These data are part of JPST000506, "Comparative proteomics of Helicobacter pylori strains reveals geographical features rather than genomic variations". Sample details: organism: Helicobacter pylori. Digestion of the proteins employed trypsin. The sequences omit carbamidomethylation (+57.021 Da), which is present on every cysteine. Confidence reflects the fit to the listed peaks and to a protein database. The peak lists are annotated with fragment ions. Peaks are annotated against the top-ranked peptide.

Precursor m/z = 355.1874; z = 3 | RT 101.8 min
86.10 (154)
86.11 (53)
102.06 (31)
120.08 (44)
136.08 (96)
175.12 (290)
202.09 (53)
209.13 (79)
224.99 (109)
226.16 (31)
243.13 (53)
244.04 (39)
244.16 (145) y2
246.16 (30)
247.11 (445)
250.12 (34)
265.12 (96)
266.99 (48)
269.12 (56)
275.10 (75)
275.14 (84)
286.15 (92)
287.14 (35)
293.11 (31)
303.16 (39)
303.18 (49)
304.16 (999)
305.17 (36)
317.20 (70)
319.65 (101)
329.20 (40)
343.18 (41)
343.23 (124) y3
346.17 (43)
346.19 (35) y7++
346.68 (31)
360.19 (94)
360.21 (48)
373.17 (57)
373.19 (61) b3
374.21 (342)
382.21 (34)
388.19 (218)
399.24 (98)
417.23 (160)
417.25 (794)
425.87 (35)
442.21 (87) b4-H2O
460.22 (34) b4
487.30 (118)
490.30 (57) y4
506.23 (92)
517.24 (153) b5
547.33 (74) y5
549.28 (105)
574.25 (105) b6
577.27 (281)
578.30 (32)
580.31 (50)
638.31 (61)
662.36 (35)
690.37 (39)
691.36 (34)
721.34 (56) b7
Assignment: RTN(+0.98)SGGFVPK
Assignment confidence: 45%
Precursor neutral mass: 1062.540 Da